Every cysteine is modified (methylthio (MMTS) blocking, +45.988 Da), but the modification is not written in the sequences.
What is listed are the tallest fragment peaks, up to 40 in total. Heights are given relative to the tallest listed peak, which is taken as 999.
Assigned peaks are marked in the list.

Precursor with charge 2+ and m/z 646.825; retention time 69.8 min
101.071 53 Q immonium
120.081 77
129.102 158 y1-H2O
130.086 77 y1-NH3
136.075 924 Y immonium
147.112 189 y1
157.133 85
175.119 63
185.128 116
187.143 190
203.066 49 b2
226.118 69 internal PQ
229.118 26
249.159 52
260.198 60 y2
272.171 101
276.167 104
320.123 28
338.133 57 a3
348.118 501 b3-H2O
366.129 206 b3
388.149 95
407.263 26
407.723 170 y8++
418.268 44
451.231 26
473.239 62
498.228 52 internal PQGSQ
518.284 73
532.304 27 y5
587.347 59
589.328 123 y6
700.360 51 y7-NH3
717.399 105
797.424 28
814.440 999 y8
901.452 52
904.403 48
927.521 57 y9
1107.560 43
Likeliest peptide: DSYLPQGSQGLK
Probability correct: 0.99
Mods: none
Calculated monoisotopic mass: 1291.6408 Da
Bonds covered: 7 of 11
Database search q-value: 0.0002
Source protein: DNA polymerase epsilon catalytic subunit A (POL2, P21951)
Location: 429-440
Precursor neutral mass: 1291.635 Da
Stretches of unproven order: D1-S2, P5-Q6, S8-G10

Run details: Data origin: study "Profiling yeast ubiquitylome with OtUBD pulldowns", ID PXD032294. Species: Saccharomyces cerevisiae. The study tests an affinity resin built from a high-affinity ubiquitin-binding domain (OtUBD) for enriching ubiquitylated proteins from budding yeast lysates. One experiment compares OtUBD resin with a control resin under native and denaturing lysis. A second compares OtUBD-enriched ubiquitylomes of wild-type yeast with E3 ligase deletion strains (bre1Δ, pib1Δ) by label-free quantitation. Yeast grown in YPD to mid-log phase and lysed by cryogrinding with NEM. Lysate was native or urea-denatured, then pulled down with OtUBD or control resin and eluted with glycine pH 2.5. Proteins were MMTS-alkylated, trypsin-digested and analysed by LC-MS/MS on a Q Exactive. Recorded for this sample: material: whole cell lysate, affinity pulldown eluate; medium: YPD; time: mid-exponential phase. Digest: trypsin. What were the spectra measured on? Q Exactive.